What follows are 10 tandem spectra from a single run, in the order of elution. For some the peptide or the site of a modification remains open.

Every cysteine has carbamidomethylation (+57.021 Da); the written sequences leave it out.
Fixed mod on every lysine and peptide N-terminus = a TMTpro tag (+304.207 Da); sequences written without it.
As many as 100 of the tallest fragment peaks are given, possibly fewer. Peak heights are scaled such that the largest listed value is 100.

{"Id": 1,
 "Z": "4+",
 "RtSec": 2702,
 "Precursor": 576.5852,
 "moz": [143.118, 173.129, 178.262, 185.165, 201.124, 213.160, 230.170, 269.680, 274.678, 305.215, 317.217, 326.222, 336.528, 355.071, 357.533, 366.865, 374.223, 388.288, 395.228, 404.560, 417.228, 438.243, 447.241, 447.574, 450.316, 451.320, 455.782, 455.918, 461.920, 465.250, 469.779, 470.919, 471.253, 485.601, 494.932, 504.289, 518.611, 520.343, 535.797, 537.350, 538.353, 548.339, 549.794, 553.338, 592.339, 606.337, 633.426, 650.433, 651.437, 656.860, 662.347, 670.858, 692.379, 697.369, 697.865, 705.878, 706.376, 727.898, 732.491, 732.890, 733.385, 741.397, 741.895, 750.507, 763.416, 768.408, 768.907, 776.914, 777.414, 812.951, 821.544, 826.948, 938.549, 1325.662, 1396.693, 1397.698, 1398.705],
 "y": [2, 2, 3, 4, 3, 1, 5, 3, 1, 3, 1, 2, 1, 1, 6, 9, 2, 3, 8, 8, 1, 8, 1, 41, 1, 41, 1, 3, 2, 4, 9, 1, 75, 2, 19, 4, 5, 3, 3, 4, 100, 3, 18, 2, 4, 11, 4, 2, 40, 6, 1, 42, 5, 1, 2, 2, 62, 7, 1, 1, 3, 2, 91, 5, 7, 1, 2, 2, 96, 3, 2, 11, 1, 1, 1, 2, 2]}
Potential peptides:
#1 SRPVGHCLEAAAVLSK (prob. 0.99)
Labelled peaks: 173.129 int. LS-28, 185.165 int. VL-28, 201.124 int. LS, 213.160 int. VL, 269.680 y2^2+, 274.678 b2^2+, 305.215 whole tag, 317.217 y3-18^2+, 326.222 y3^2+, 366.865 b7^3+, 404.560 b8^3+, 447.574 b9^3+, 451.320 y1, 469.779 b6^2+, 471.253 b10^3+, 494.932 b11^3+, 518.611 b12^3+, 520.343 y2-18, 538.353 y2, 549.794 b7^2+, 606.337 b8^2+, 633.426 y3-18, 651.437 y3, 662.347 b9-17^2+, 670.858 b9^2+, 697.369 b10-18^2+, 697.865 b10-17^2+, 706.376 b10^2+, 732.491 y4-18, 732.890 b11-18^2+, 733.385 b11-17^2+, 741.895 b11^2+, 750.507 y4, 768.408 b12-18^2+, 768.907 b12-17^2+, 777.414 b12^2+, 821.544 y5, 826.948 b13^2+, 938.549 b6

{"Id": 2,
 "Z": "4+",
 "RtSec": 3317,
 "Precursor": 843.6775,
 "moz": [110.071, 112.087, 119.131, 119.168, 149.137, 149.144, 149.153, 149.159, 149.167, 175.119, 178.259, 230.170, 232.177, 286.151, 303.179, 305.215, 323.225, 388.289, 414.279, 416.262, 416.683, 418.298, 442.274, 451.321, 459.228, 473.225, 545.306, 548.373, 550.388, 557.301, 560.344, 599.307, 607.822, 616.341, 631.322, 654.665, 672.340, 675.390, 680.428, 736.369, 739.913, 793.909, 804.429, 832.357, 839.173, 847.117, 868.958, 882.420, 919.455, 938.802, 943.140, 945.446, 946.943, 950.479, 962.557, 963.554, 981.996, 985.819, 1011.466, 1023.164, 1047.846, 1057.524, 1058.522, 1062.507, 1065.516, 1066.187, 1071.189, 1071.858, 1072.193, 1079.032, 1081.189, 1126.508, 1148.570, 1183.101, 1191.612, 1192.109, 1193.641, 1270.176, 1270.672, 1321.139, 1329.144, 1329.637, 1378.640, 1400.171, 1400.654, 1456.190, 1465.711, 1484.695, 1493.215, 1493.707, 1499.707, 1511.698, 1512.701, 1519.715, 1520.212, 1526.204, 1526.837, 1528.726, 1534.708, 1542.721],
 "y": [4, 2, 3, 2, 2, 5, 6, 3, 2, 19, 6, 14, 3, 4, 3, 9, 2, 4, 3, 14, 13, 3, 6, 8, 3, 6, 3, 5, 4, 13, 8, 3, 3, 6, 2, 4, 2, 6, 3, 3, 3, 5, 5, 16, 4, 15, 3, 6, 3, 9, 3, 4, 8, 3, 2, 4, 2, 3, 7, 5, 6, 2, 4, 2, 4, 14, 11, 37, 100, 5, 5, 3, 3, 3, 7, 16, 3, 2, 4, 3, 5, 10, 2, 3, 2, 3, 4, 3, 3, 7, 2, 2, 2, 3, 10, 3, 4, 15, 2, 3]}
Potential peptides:
#1 HDCDLLREQYEEETEAKAELQR isolated at M+1 (prob. 0.99)
Labelled peaks: 110.071 imm(H), 112.087 imm(R-17), 175.119 y1, 286.151 y2-17, 303.179 y2, 305.215 whole tag, 414.279 a1, 416.262 y3, 416.683 b4^2+, 442.274 b1, 473.225 b5^2+, 545.306 y4, 557.301 b2, 560.344 y7^2+, 607.822 b7^2+, 616.341 y5, 672.340 b8^2+, 675.390 y9^2+, 736.369 b9^2+, 739.913 y10^2+, 804.429 y11^2+, 832.357 b4, 839.173 precursor-17^4+, 847.117 y18^3+, 868.958 y12^2+, 882.420 b11^2+, 938.802 y20^3+, 945.446 b5, 946.943 b12^2+, 950.479 y13^2+, 985.819 b19^3+, 1011.466 b13^2+, 1058.522 b6, 1066.187 b21^3+, 1079.032 y15^2+, 1126.508 b15^2+, 1148.570 y16-17^2+, 1270.176 y18^2+, 1270.672 y18^2+ M+1

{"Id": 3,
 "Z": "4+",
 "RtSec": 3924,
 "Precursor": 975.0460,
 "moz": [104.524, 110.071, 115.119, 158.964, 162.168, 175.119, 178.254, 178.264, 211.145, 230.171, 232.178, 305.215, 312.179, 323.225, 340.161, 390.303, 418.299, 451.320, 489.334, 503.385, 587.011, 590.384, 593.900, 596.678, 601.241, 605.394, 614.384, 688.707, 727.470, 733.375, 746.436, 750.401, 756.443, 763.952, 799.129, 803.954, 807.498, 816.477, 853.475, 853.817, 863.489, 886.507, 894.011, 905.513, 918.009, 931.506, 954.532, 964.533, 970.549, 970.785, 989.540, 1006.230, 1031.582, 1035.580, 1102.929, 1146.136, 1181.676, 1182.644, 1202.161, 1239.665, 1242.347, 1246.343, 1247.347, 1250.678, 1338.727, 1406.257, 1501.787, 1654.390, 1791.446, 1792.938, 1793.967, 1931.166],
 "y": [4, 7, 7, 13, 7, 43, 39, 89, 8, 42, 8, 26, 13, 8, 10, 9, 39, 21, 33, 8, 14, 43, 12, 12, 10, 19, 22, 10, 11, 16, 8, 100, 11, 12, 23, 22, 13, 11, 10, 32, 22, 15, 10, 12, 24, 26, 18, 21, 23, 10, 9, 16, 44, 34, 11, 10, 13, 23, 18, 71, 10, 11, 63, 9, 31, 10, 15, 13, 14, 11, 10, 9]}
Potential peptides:
#1 LATPEDKQDIDKQYVGFATLPNQVHR isolated at M+1 (prob. 0.99)
Labelled peaks: 110.071 imm(H), 175.119 y1, 211.145 int. LP, 305.215 whole tag, 312.179 y2, 340.161 int. PNQ, 390.303 a1, 418.299 b1, 489.334 b2, 590.384 b3, 733.375 y6-17, 746.436 b8^2+, 750.401 y6, 756.443 b12^3+, 799.129 b13^3+, 803.954 b9^2+, 816.477 b5, 853.475 b14^3+, 853.817 b14^3+ M+1, 863.489 y7, 886.507 b15^3+, 905.513 b16^3+, 918.009 b11^2+, 931.506 b6, 954.532 b17^3+, 964.533 y8, 970.549 precursor-17^4+, 1031.582 y15^2+, 1035.580 y9, 1102.929 y23^3+, 1182.644 y10, 1239.665 y11, 1338.727 y12, 1501.787 y13

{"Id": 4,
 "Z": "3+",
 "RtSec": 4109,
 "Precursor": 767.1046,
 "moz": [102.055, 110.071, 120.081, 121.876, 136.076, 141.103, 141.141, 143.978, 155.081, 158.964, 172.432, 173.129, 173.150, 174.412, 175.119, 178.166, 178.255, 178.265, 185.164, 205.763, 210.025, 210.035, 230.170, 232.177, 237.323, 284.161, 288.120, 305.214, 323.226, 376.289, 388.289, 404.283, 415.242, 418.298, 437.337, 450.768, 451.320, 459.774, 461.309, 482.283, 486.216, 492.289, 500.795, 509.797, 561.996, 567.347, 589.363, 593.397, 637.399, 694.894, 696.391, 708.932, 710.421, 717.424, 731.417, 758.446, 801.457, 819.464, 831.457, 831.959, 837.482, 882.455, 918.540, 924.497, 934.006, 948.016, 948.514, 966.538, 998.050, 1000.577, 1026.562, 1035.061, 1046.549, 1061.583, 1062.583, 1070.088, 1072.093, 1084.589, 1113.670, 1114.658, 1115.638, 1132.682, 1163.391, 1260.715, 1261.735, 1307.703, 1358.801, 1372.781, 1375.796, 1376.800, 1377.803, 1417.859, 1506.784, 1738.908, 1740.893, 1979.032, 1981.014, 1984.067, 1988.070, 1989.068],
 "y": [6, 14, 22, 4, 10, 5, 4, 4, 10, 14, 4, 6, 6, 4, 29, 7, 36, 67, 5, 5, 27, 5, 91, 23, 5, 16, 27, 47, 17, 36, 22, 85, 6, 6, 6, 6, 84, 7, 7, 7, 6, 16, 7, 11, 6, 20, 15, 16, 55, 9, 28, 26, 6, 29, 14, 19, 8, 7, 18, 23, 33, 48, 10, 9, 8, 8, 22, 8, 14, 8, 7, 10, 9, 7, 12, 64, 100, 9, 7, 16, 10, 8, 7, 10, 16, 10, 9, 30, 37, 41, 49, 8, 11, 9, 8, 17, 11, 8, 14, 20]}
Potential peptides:
#1 VYEADFKAEWK isolated at M+1 (prob. 0.99)
Labelled peaks: 102.055 imm(E), 120.081 imm(F), 136.076 imm(Y), 305.214 whole tag, 376.289 a1, 404.283 b1, 451.320 y1, 567.347 b2, 637.399 y2, 696.391 b3, 708.932 y6^2+, 731.417 b7^2+, 819.464 y4-18, 831.457 b9^2+, 831.959 b9^2+ M+1, 837.482 y4, 882.455 b5, 924.497 b10^2+, 948.016 y10^2+, 948.514 y10^2+ M+1

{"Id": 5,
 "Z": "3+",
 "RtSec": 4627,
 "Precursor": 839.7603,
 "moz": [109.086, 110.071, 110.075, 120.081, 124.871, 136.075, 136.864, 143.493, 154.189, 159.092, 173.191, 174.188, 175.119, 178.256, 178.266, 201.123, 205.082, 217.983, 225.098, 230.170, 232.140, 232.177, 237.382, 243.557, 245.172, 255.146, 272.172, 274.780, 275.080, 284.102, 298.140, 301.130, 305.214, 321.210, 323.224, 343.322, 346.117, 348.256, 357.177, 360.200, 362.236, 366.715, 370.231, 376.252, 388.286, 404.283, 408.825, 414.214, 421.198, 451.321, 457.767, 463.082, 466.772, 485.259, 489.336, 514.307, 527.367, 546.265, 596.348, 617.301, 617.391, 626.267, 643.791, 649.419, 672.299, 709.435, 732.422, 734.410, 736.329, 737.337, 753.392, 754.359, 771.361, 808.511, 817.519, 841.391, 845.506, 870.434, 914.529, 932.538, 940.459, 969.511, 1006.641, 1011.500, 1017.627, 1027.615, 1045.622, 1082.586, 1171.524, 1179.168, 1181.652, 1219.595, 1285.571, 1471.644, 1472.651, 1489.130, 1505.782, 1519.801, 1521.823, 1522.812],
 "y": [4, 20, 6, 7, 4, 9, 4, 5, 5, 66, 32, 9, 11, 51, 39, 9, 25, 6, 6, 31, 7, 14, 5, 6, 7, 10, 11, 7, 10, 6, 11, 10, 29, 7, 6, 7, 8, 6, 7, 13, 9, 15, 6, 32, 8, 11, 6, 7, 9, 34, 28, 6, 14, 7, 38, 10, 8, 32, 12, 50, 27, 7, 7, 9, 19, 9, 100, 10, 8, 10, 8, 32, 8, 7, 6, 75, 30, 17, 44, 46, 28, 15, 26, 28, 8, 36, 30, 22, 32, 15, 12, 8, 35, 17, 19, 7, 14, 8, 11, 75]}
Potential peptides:
#1 ALQDISLWNCAVSHAGEQGR isolated at M+1 (prob. 0.99)
Labelled peaks: 110.071 imm(H), 159.092 imm(W), 175.119 y1, 201.123 int. IS, 225.098 int. SH, 232.140 y2, 275.080 int. NC, 301.130 int. WN, 305.214 whole tag, 346.117 int. NCA, 348.256 a1, 357.177 int. LQD, 360.200 y3, 376.252 b1, 414.214 int. LWN, 421.198 y8^2+, 489.336 b2, 546.265 y5, 617.301 y6, 617.391 b3, 732.422 b4, 736.329 y13^2+, 737.337 y7-17, 754.359 y7, 841.391 y8, 845.506 b5, 914.529 b6-18, 932.538 b6, 940.459 y9, 1011.500 y10, 1017.627 a7, 1027.615 b7-18, 1045.622 b7, 1171.524 y11, 1285.571 y12, 1471.644 y13, 1472.651 y13 M+1, 1505.782 b10

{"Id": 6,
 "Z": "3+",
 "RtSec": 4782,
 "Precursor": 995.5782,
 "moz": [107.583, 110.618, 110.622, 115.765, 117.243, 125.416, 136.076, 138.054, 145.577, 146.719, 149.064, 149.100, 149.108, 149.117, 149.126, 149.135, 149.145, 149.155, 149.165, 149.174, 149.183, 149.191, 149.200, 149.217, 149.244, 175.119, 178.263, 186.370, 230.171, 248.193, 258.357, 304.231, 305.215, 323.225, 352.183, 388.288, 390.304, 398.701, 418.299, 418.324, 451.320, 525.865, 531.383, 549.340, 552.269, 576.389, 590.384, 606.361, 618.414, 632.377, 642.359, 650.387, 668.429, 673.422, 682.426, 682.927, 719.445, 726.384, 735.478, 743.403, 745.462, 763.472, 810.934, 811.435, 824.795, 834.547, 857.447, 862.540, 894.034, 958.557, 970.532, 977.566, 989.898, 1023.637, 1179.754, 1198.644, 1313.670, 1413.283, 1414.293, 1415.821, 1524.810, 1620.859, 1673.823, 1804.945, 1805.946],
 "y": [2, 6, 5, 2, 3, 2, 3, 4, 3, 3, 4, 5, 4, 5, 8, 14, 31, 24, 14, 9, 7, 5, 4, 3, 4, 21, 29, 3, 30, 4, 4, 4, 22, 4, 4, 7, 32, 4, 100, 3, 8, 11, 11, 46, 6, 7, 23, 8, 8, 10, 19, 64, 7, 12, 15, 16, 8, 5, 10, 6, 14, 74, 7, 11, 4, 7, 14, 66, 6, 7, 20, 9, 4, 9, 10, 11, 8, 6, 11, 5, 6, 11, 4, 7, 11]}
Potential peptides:
#1 LLSKEPSPPIDEVINTPGVVDR isolated at M+1 (prob. 0.99)
Labelled peaks: 145.577 y2^2+, 175.119 y1, 305.215 whole tag, 390.304 a1, 418.299 b1, 525.865 b4^2+, 531.383 b2, 552.269 int. PPIDE, 590.384 b5^2+, 618.414 b3, 642.359 y6, 673.422 b7-18^2+, 682.426 b7^2+, 682.927 b7^2+ M+1, 726.384 y7-17, 743.403 y7, 810.934 y15^2+, 811.435 y15^2+ M+1, 857.447 y8, 970.532 y9, 1179.754 b5, 1198.644 y11, 1313.670 y12, 1620.859 y15, 1804.945 y17, 1805.946 y17 M+1

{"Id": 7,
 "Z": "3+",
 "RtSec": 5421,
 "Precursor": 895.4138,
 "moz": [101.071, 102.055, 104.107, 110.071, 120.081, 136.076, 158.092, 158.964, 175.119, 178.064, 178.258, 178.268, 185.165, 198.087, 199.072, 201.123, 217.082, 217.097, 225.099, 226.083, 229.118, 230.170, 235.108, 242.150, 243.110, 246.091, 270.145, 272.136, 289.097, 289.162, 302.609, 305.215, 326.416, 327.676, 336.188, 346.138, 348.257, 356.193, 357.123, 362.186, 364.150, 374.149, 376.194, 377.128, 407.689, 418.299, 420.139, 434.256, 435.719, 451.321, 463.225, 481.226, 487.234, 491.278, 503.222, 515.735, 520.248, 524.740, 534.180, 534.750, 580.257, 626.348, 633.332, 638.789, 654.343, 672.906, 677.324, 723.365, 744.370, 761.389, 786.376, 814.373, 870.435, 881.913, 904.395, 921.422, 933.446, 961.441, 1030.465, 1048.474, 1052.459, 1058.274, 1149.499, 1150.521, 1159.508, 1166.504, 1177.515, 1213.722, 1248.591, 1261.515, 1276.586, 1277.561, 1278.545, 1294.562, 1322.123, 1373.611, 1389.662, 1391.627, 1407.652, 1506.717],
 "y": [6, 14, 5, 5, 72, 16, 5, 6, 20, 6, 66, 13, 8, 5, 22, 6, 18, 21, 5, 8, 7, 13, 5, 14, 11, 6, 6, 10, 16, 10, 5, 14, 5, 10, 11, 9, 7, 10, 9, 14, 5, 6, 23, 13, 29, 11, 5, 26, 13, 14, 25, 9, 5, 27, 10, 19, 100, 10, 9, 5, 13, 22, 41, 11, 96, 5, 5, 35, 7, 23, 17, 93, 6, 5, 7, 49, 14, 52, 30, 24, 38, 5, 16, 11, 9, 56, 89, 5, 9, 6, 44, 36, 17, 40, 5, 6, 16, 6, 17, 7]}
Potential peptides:
#1 EGYCFSEVLQNMCQIGSSNR isolated at M+1 (prob. 0.99)
Labelled peaks: 101.071 imm(Q), 102.055 imm(E), 120.081 imm(F), 136.076 imm(Y), 158.092 y1-17, 175.119 y1, 199.072 int. SE-18, 201.123 int. EV-28, 217.082 int. SE, 217.097 int. FS-18, 229.118 int. EV, 235.108 int. FS, 242.150 int. LQ, 243.110 int. QN, 246.091 int. NM, 272.136 y2-17, 289.097 int. CQ, 289.162 y2, 305.215 whole tag, 346.138 int. GSSN, 356.193 int. LQN, 364.150 int. FSE, 374.149 int. QNM, 376.194 y3, 420.139 int. MCQ, 434.256 b1, 463.225 y4, 487.234 int. LQNM, 491.278 b2, 503.222 y5-17, 520.248 y5, 534.180 int. QNMC, 626.348 a3, 633.332 y6, 654.343 b3, 744.370 y7-17, 761.389 y7, 786.376 a4, 814.373 b4, 904.395 y8-17, 921.422 y8, 933.446 a5, 961.441 b5, 1030.465 b6-18, 1048.474 b6, 1052.459 y9, 1159.508 b7-18, 1166.504 y10, 1177.515 b7, 1248.591 a8, 1276.586 b8, 1294.562 y11, 1389.662 b9, 1407.652 y12, 1506.717 y13

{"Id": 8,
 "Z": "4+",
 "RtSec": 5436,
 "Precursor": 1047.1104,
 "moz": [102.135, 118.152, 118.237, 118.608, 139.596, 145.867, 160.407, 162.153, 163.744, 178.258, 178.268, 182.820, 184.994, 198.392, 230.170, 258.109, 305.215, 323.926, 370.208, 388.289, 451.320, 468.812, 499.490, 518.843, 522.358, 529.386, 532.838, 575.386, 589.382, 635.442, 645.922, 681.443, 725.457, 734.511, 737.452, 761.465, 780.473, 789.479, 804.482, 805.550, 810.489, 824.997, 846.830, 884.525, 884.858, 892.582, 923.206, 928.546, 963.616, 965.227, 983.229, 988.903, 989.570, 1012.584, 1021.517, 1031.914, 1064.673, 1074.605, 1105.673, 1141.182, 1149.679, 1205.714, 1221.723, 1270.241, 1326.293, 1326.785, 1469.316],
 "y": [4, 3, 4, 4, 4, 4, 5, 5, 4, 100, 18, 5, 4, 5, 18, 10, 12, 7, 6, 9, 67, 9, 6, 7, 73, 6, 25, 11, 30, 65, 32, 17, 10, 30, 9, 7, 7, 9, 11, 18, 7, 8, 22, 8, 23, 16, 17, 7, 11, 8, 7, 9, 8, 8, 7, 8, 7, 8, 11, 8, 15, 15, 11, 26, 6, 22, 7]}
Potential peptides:
#1 KQAQILASEAEKAEQINQAAGEASAVLAK isolated at M+1 (prob. 0.90)
#2 KQAQILASEAEKAEQ[Deamidated]INQAAGEASAVLAK (prob. 0.05)
Deamidation and a 13C precursor both add about 1 Da.
Labelled peaks, taking the likeliest candidate: 258.109 int. EQ, 305.215 whole tag, 451.320 y1, 468.812 b3^2+, 522.358 y2, 532.838 b4^2+, 589.382 b5^2+, 635.442 y3, 645.922 b6^2+, 681.443 b7^2+, 734.511 y4, 737.452 b12^3+, 780.473 b9-18^2+, 789.479 b9^2+, 805.550 y5, 824.997 b10^2+, 846.830 b15^3+, 884.525 b16^3+, 884.858 b16^3+ M+1, 892.582 y6, 963.616 y7, 965.227 b18^3+, 988.903 b19^3+, 1012.584 b20^3+, 1064.673 b4, 1074.605 b22^3+, 1105.673 b12^2+, 1141.182 b13^2+, 1149.679 y9, 1205.714 b14^2+, 1326.293 b16^2+, 1326.785 b16^2+ M+1

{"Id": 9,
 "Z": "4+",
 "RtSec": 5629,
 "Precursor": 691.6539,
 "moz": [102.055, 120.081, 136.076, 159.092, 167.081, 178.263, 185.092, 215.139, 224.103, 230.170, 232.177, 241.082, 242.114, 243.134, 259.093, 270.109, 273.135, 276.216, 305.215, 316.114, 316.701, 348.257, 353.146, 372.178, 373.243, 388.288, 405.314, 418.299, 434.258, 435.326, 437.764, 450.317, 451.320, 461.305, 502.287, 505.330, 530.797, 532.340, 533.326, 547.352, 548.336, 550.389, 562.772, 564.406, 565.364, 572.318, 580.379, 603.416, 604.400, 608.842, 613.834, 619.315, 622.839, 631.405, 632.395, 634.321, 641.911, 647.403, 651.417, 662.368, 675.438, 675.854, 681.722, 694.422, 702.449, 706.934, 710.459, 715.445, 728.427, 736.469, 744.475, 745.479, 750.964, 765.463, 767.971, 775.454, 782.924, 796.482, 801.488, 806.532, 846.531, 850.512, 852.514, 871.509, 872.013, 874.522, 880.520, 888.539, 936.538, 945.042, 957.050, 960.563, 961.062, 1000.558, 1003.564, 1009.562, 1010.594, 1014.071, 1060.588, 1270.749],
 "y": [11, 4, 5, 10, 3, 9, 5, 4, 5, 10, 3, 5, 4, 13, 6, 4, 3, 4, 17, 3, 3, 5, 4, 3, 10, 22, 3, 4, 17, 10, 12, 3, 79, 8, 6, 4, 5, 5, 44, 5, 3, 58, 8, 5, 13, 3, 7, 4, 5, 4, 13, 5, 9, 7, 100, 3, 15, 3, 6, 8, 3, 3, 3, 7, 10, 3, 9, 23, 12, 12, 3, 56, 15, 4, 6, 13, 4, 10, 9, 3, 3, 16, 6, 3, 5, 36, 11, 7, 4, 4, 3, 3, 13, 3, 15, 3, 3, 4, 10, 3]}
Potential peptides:
#1 EVVLEEGTTAFKNWVK isolated at M+1 (prob. 0.99)
Labelled peaks: 102.055 imm(E), 120.081 imm(F), 159.092 imm(W), 215.139 int. LE-28, 241.082 int. EE-18, 243.134 int. LE, 259.093 int. EE, 305.215 whole tag, 316.114 int. EEG, 372.178 int. LEE, 434.258 b1, 451.320 y1, 505.330 a2, 533.326 b2, 547.352 int. KN, 550.389 y2, 580.379 int. FK, 604.400 a3, 632.395 b3, 641.911 y5^2+, 651.417 int. AFK, 694.422 int. FKN, 706.934 y6-17^2+, 715.445 y6^2+, 736.469 y3, 745.479 b4, 750.964 y7^2+, 765.463 int. AFKN, 801.488 y8^2+, 846.531 a5, 850.512 y4, 872.013 y10-17^2+, 874.522 b5, 880.520 y10^2+, 936.538 y11-17^2+, 945.042 y11^2+, 957.050 b12^2+, 1000.558 y12-18^2+, 1003.564 b6, 1009.562 y12^2+, 1014.071 b13^2+, 1060.588 b7

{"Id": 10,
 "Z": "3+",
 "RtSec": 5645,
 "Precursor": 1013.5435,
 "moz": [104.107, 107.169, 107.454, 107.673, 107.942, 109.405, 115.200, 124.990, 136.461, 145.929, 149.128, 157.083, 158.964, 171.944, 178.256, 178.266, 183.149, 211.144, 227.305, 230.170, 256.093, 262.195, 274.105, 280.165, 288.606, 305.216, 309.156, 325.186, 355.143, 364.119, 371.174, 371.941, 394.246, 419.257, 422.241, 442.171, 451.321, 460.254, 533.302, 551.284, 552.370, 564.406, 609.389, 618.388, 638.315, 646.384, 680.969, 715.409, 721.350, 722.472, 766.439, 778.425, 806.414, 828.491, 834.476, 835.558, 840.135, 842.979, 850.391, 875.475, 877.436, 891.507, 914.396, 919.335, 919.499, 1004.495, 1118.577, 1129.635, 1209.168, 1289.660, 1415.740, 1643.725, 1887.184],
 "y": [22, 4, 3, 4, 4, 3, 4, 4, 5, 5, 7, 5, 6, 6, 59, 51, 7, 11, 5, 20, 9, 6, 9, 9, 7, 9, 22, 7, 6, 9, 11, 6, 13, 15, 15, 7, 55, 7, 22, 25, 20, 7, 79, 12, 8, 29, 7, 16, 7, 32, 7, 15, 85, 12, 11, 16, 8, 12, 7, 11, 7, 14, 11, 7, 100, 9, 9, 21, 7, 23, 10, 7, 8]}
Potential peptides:
#1 NNLCLPICPPNIESM[Oxidation]EILGTK isolated at M+1 (prob. 0.80)
#2 NNLCLPICP[Oxidation]PNIESMEILGTK isolated at M+1 (prob. 0.05)
#3 NNLCLPICPP[Oxidation]NIESMEILGTK isolated at M+1 (prob. 0.05)
Same sequence; the site is what is uncertain.
Labelled peaks, taking the likeliest candidate: 183.149 int. LP-28, 211.144 int. LP, 305.216 whole tag, 309.156 int. PPN, 325.186 int. PNI, 355.143 int. CPP, 364.119 int. ESM[Oxidation], 371.174 int. CLP, 419.257 b1, 422.241 int. PPNI, 451.321 y1, 533.302 b2, 551.284 int. PPNIE, 552.370 y2, 609.389 y3, 618.388 a3, 638.315 int. PPNIES, 646.384 b3, 722.472 y4, 778.425 a4, 806.414 b4, 835.558 y5, 891.507 a5, 919.499 b5, 1129.635 b7, 1289.660 b8

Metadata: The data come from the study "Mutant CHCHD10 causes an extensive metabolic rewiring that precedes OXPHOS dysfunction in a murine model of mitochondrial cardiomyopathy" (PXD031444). The sample derives from Mus musculus. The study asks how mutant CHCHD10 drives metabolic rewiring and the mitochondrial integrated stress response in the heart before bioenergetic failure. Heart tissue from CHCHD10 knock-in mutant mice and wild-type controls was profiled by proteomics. Heart tissue was minced, homogenized and lysed in 9 M urea, 50 mM Tris pH 8 with phosphatase and protease inhibitors. LC-MS/MS was run on an Orbitrap Fusion Lumos. Recorded for this sample: material: heart. The digest was prepared with trypsin. The peptide ions were fragmented by HCD; the mass spectrometer was Orbitrap Fusion Lumos.